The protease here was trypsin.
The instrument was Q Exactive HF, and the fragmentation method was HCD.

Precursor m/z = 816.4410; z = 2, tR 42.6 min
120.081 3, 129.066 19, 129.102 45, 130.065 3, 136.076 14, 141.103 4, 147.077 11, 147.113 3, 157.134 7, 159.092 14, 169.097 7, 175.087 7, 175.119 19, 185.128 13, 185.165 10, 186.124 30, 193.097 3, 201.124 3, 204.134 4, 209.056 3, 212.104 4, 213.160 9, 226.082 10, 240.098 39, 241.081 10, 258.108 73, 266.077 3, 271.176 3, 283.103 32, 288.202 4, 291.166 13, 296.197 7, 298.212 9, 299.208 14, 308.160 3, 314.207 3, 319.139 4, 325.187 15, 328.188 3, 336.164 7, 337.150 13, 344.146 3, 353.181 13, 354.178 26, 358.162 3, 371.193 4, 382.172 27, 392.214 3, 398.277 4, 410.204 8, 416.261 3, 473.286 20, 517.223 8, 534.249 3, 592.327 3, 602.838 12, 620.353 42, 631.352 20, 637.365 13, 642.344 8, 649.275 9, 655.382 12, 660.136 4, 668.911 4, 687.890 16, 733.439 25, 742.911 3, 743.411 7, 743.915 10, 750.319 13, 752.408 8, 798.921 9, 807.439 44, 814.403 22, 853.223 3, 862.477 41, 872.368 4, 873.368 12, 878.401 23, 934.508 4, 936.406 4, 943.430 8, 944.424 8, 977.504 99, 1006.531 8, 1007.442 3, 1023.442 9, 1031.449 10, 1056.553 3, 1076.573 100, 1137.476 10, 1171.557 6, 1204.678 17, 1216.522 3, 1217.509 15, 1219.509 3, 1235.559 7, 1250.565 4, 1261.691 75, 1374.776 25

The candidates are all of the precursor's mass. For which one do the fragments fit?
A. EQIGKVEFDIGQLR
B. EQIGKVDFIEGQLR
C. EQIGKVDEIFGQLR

It's C: EQIGKVDEIFGQLR. Matches (b and y ions) = 15 for A, 16 for B and 18 for C.

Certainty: near certain, 99%
Marked peaks: y1 +R 175.119, y2 +L 288.202, y3 +Q 416.261, y4 +G 473.286, y5 +F 620.353, y6 +I 733.439, y7 +E 862.477, y8 +D 977.504, y9 +V 1076.573, y10 +K 1204.678, y10^2+ 602.838, y11 +G 1261.691, y11^2+ 631.352, y12 +I 1374.776, y12^2+ 687.890, b2 +EQ 258.108, b3 +I 371.193, b6 +GKV 655.382, y2-NH3 271.176, y13-H2O^2+ 742.911, y13-NH3^2+ 743.411, b2-H2O 240.098, b2-NH3 241.081, b3-H2O 353.181, b4-H2O 410.204, b6-H2O 637.365, parent-H2O^2+ 807.439, internal GK 186.124, internal IGK 299.208, internal VDE 344.146, internal DEI 358.162, internal IGKV 398.277, Imm-F 120.081, y13-NH3^2+ isotope 743.915